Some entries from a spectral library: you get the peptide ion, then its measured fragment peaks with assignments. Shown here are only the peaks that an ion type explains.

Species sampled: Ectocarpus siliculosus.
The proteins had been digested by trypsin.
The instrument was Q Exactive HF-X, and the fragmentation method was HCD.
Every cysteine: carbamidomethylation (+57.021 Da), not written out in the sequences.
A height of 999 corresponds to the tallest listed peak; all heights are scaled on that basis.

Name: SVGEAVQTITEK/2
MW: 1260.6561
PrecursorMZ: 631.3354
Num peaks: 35
101.071 25 imm Q
102.056 36 imm E
129.103 134 y1-H2O
130.086 45 y1-NH3
143.118 34 int. AV-CO
147.113 108 y1
159.077 56 int. GE-CO
159.113 999 a2
171.113 23 int. AV
187.072 140 int. GE
187.108 322 b2
197.129 25 int. TI-H2O
201.088 23 int. EA
215.140 24 int. TI
244.131 88 b3
258.110 123 int. GEA
258.146 58 y2-H2O
276.155 91 y2
300.156 22 int. EAV
329.182 33 int. VQT
345.178 28 a4
355.161 29 b4-H2O
357.179 34 int. VGEA
373.171 27 b4
377.204 126 y3
490.289 43 y4
591.336 76 y5
622.327 28 precursor-H2O^2+
701.383 32 y6-H2O
702.370 66 y6-NH3
719.394 140 y6
818.463 116 y7
889.498 151 y8
1018.541 36 y9
1075.564 307 y10
Est. probability: 99%

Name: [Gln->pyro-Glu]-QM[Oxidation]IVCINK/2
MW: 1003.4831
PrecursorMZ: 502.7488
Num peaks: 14
72.081 999 imm V
84.081 218 imm K-NH3
86.097 685 imm L/I
129.102 321 y1-H2O
130.086 166 y1-NH3
147.113 348 y1
195.076 146 b2-CH4SO
259.075 317 b2
261.156 174 y2
344.161 101 a3
372.160 169 b3
374.243 67 y3
534.270 210 y4
633.335 97 y5
Est. probability: 99%